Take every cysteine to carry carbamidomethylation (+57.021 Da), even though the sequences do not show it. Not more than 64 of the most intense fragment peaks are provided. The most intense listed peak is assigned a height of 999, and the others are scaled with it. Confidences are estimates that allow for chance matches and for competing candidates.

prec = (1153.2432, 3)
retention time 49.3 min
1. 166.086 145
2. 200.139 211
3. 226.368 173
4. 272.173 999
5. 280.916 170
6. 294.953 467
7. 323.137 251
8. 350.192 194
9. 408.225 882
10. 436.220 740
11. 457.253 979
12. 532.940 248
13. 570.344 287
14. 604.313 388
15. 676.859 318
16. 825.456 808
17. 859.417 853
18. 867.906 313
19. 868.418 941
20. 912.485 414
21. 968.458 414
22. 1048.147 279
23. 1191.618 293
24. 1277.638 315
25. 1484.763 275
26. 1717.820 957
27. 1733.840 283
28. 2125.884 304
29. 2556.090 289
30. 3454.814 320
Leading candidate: Q(+0.98)PNISVMQSPLVGVTSTPGTGQSMFSPASIGQPR - doubtful / QPNISVMQ(+0.98)SPLVGVTSTPGTGQSMFSPASIGQPR - doubtful / QPN(+0.98)ISVMQSPLVGVTSTPGTGQSMFSPASIGQPR - doubtful
Same sequence; the site is what is uncertain.
Observed mass: 3456.708 Da
Fragment assignments, assuming the first:
1. 166.086 145 = unassigned
2. 200.139 211 = unassigned
3. 226.368 173 = unassigned
4. 272.173 999 = y2
5. 280.916 170 = unassigned
6. 294.953 467 = unassigned
7. 323.137 251 = b3-H2O
8. 350.192 194 = unassigned
9. 408.225 882 = unassigned
10. 436.220 740 = b4-H2O
11. 457.253 979 = y4
12. 532.940 248 = unassigned
13. 570.344 287 = y5
14. 604.313 388 = unassigned
15. 676.859 318 = unassigned
16. 825.456 808 = y8
17. 859.417 853 = y17^2+
18. 867.906 313 = unassigned
19. 868.418 941 = unassigned
20. 912.485 414 = y9
21. 968.458 414 = b9-H2O
22. 1048.147 279 = unassigned
23. 1191.618 293 = unassigned
24. 1277.638 315 = y12
25. 1484.763 275 = unassigned
26. 1717.820 957 = y17
27. 1733.840 283 = unassigned
28. 2125.884 304 = unassigned
29. 2556.090 289 = unassigned
30. 3454.814 320 = unassigned

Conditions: Taxon: Homo sapiens. The sample was digested using trypsin. Fragmentation technique: HCD.